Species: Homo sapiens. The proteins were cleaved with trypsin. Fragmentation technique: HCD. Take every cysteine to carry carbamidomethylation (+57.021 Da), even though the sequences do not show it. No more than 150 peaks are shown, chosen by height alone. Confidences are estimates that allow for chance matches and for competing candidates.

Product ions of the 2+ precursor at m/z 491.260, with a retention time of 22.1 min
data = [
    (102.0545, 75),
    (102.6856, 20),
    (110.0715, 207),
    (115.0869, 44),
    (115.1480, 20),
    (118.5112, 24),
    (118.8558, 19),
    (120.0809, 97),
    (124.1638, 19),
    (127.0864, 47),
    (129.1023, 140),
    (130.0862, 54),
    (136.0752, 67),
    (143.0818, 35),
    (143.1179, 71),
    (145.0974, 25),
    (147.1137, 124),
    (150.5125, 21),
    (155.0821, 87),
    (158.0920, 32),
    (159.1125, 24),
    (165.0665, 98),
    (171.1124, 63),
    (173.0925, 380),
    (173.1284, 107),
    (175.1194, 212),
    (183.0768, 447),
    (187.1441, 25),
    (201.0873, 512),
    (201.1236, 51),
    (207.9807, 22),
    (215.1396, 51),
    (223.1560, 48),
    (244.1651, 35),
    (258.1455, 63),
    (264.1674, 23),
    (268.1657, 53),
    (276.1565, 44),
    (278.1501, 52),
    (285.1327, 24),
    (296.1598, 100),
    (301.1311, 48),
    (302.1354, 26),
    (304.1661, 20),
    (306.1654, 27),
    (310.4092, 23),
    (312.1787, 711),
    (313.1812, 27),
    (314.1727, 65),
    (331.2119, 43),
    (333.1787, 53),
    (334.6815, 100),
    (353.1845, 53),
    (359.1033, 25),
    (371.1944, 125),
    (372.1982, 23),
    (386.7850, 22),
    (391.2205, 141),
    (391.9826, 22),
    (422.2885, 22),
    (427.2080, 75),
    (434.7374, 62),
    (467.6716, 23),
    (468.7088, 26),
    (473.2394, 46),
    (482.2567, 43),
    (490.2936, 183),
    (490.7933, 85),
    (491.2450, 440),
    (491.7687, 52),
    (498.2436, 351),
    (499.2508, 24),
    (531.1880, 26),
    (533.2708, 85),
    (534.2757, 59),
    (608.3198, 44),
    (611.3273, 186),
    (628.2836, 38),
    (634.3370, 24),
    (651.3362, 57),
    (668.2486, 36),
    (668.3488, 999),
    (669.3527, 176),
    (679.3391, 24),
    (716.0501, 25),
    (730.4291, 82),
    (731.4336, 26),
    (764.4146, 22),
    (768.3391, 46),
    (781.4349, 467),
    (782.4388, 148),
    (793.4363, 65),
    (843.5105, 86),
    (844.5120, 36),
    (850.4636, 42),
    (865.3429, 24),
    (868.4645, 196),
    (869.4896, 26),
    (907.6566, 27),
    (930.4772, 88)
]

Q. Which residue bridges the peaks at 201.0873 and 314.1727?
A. Subtraction gives 113.0854, which matches the residue mass of leucine or isoleucine (L/I) (113.0841).

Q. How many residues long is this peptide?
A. A total of 9 residues.

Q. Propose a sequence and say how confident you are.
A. (ac)-ASLGLADHR
Estimated confidence: very strong

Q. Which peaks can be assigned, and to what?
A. {"668.3488": "y6", "312.1787": "y2", "201.0873": "b2", "781.4349": "y7", "183.0768": "b2-H2O", "173.0925": "a2", "498.2436": "y4", "175.1194": "y1", "110.0715": "imm(H)", "868.4645": "y8", "611.3273": "y5", "669.3527": "y6 M+1", "782.4388": "y7 M+1", "391.2205": "y7(2+)", "371.1944": "b4", "173.1284": "internal SL-CO", "296.1598": "b3-H2O", "334.6815": "y6(2+)", "427.2080": "y3", "143.1179": "internal LG-CO", "314.1727": "b3", "258.1455": "internal SLG", "171.1124": "internal LG", "434.7374": "y8(2+)", "353.1845": "b4-H2O", "201.1236": "internal SL", "482.2567": "parent-H2O(2+)", "850.4636": "y8-H2O", "158.0920": "y1-NH3", "313.1812": "y2 M+1", "306.1654": "y5(2+)", "499.2508": "y4 M+1", "372.1982": "b4 M+1", "764.4146": "y7-NH3"}

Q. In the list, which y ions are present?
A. y1, y2, y3, y4, y5, y6, y7 and y8.